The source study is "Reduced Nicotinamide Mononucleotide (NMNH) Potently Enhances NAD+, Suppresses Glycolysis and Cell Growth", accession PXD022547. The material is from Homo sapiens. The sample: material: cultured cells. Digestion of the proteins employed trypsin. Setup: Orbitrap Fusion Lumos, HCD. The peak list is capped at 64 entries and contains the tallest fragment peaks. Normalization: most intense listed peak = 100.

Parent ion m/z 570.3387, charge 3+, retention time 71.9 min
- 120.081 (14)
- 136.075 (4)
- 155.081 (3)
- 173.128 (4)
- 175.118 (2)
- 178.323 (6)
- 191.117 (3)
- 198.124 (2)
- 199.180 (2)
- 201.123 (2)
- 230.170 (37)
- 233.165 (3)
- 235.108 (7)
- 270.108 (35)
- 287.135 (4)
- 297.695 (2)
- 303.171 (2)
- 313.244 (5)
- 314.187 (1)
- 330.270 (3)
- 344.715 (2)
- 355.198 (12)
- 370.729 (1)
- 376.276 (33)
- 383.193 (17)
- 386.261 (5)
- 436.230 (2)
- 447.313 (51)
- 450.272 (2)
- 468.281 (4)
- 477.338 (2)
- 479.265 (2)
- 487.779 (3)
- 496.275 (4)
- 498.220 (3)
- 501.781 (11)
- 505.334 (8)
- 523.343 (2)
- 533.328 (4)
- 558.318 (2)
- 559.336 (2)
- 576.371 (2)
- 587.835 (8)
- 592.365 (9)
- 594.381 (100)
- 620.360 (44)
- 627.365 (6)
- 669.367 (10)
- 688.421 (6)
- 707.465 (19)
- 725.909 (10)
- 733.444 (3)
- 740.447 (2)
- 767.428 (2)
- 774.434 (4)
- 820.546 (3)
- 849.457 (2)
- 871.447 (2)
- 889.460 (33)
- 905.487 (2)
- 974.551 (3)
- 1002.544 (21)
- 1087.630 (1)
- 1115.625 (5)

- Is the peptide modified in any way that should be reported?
  Yes. To be listed: a TMT 6/10/11-plex tag on K3 and a TMT 6/10/11-plex tag on K11.

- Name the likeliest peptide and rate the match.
  1. DFK[TMT6plex]PGDLIFAK[TMT6plex] [confident]

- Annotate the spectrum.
  120.081 [Imm-F], 155.081 [int. PG], 230.170 [whole tag], 235.108 [a2], 270.108 [int. PGD], 297.695 [y3++], 376.276 [y1], 383.193 [int. PGDL], 436.230 [b6-H2O++], 447.313 [y2], 477.338 [int. FK[TMT6plex]-CO], 496.275 [int. PGDLI], 501.781 [b7++], 505.334 [int. FK[TMT6plex]], 558.318 [b8++], 576.371 [y3-H2O], 592.365 [a3], 594.381 [y3], 620.360 [b3], 627.365 [int. K[TMT6plex]PGD], 707.465 [y4], 774.434 [b5], 820.546 [y5], 871.447 [b6-H2O], 889.460 [b6], 974.551 [a7], 1002.544 [b7], 1087.630 [a8], 1115.625 [b8]

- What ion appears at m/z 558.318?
  That's b8++ at m/z 558.318, in other words the first 8 residues (DFKPGDLI), charge 2+.